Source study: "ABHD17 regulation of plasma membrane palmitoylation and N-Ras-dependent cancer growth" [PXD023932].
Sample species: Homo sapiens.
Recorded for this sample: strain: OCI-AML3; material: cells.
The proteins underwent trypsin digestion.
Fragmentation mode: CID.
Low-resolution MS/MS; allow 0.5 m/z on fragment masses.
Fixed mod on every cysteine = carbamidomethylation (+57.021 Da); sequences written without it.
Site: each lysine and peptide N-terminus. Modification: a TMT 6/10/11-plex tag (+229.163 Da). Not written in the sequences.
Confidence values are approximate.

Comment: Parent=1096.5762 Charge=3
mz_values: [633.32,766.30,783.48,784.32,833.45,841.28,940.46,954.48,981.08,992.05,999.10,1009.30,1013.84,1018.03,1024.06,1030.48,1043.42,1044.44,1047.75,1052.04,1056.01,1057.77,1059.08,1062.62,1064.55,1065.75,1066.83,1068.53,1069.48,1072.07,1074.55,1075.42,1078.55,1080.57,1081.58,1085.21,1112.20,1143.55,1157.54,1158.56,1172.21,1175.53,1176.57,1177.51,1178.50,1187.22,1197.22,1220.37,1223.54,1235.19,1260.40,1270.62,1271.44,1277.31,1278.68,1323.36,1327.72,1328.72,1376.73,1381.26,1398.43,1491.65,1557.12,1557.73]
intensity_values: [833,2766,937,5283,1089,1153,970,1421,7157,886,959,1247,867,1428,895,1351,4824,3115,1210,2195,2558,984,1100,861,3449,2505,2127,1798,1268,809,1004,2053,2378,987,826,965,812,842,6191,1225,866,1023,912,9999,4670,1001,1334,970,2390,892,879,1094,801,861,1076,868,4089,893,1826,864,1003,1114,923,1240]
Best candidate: AFADAMEVIPSTLAENAGLNPISTVT[Formyl]ELR (confidence 15%) or AFADAMEVIPSTLAENAGLNPIST[Formyl]VTELR (confidence 15%) or AFADAMEVIPSTLAENAGLNPIS[Formyl]TVTELR (confidence 10%) or something unlisted (confidence 60%)
Localization is not certain.
Measured neutral mass: 3286.707 Da
Annotation, assuming the first:
- 833.45: y7
- 1043.42: y9
- 1157.54: y10
- 1270.62: y11
- 1056.01: y20(2+)
- 1064.55: b8
- 1177.51: b9
- 981.08: b17(2+)
- 1327.72: y12 or y25(2+)
- 1557.73: b13-H2O or b28(2+)
- 1044.44: y9 M+1
- 1065.75: b8 M+1
- 1158.56: y10 M+1
- 1178.50: b9 M+1
- 1271.44: y11 M+1